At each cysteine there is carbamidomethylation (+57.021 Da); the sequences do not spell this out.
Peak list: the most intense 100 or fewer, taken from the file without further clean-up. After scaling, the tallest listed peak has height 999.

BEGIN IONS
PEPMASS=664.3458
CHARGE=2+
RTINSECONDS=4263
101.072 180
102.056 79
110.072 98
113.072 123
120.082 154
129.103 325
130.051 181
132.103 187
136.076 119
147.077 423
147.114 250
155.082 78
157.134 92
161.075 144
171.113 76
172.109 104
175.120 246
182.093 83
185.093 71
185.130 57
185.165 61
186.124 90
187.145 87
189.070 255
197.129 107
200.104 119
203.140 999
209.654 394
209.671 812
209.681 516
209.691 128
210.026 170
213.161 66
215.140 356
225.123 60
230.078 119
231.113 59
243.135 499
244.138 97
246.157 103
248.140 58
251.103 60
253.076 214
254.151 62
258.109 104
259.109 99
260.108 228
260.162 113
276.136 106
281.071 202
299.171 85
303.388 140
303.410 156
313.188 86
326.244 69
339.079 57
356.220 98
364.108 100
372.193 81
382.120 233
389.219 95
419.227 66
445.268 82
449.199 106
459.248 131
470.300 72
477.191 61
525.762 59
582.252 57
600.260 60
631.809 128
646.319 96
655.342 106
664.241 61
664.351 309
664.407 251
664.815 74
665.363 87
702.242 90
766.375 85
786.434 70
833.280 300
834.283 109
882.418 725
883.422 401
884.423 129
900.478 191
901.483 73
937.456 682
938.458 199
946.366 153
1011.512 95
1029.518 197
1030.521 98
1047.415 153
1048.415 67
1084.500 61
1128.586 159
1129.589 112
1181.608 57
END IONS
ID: QAVENCRPLLQ
Match confidence: secure
Precursor mass error: +4.2 ppm
Bonds covered: 7 of 10
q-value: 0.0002
Specificity: one end was not made by the enzyme
Residues whose order the peaks leave open: Q1-A2, C6-R7, P8-L9
Annotation: y2-17 (243.135); y1 (147.077); y8 (1029.518); y7 (900.478); y1-17 (130.051); a1 (101.072); y9 (1128.586); b2 (200.104); y2 (260.162); y9 13C (1129.589); precursor-18^2 (655.342); a2 (172.109); y8 13C (1030.521); y3-17 (356.220); y2-17 13C (244.138); y8-18 (1011.512); b3 (299.171); b2-18 (182.093); imm. E (102.056); y7 13C (901.483); y4 (470.300); y6 (786.434); b9-18^2 (525.762); b10 (1181.608)

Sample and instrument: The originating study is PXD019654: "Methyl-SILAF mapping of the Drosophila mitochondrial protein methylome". Organism(s): Drosophila melanogaster. Enzyme: trypsin. How were the ions fragmented? By HCD.